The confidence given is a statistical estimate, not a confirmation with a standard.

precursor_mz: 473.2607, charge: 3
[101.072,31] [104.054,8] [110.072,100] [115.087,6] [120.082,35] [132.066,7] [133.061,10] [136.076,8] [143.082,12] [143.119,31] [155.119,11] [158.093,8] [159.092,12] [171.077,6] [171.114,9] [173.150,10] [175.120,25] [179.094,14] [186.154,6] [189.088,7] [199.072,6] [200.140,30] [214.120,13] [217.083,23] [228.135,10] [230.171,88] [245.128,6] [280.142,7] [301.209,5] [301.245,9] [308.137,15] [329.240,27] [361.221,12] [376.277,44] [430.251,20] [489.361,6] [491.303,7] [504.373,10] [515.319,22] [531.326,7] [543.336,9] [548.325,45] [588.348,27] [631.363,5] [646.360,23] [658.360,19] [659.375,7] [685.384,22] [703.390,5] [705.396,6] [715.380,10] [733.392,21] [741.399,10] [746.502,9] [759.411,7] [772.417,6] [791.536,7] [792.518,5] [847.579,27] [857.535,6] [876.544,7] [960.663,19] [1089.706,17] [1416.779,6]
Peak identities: 376.28 [y1 +K(tmt)] | 491.30 [y2 +D] | 548.33 [y3 +G] | 685.38 [y4 +H] | 772.42 [y5 +S] | 329.24 [b1 +(tmt)-V] | 515.32 [b2 +W] | 646.36 [b3 +M] | 733.39 [b4 +S] | 715.38 [b4-H2O] | 301.25 [a1] | 705.40 [a4] | 104.05 [imm(M)] | 110.07 [imm(H)] | 159.09 [imm(W)] | 230.17 [whole tag]
Likeliest peptide: (tmt)-VWMSHGDK(tmt)
P(correct): 99%
PTMs: a TMT 6/10/11-plex tag on the N-terminus and a TMT 6/10/11-plex tag on K8
Formula: C58[13C]8H102N14[15N]2O16S
Calculated mass: 1416.7590 Da
Error: +0.9 ppm
Bonds covered: 7 of 7
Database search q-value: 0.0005
From protein: GMP synthase [glutamine-hydrolyzing] (guaA, Q0KA43)
Protein positions: 134-141
Species: Cupriavidus necator
Neutral mass: 1416.760 Da
Residues the ladder does not order: none

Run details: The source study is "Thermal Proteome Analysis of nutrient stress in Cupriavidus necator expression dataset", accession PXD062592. Species sampled: Cupriavidus necator H16. Cells lysed in urea or heated over a 30–100 °C gradient then lysed; tryptic digestion, TMT-10plex labelling for thermal profiling; nano-LC C18, 300 min gradient; Q Exactive positive mode, top-12 DDA HCD; MaxQuant search. Conditions of this sample: strain: H16; material: cells. The protein sample was treated with trypsin for digestion. Which instrument? Q Exactive. Processing: isotope clusters collapsed and converted to charge 1; other peaks left as measured.